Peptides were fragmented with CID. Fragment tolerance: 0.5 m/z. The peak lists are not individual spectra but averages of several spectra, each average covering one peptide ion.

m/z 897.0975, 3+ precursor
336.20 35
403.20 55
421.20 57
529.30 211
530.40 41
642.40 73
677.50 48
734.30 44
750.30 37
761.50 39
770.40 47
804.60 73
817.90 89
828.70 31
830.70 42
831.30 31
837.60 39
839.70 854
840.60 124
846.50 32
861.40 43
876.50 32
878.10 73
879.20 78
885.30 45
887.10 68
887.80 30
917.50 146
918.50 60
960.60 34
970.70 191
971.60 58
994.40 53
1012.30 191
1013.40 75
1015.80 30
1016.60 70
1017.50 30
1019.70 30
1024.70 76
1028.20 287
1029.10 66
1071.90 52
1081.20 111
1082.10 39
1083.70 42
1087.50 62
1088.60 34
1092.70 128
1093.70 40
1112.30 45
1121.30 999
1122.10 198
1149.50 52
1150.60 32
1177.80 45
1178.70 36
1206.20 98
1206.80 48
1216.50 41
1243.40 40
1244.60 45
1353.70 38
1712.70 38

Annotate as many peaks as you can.
ion	m/z
y5	529.30
y6 +I	642.40
y7 +Q	770.40
y8 +F	917.50
y9 +V	1016.60
y10 +A	1087.50
y12 +HE	1353.70
y12^2	677.50
y15^2 +PNI	839.70
y17^2 +FD	970.70
y18^2 +D	1028.20
y19^2 +E	1092.70
y20^2 +G	1121.30
y21^2 +I	1177.80
y22^2 +G	1206.20
b3 +YDG	336.20
b7	750.30
b9 +FD	1012.30
b15^2	837.60
b16^2 +V	887.10
b17^2 +F	960.60
b18^2 +Q	1024.70
b19^2 +I	1081.20
b9-18	994.40
a4	421.20
y5 isotope	530.40
y8 isotope	918.50
b9 isotope	1013.40
y9 isotope	1017.50
y10 isotope	1088.60

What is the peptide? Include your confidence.
1. YDGIGEDFDPNIHEAVFQIPVEGK (prob. 0.99)

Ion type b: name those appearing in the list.
b3, b7, b9, b15, b16, b17, b18 and b19.

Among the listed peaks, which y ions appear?
y5, y6, y7, y8, y9, y10, y12, y15, y17, y18, y19, y20, y21 and y22.

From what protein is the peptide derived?
GrpE protein homolog, mitochondrial (mge1, O43047), residues 168 to 191.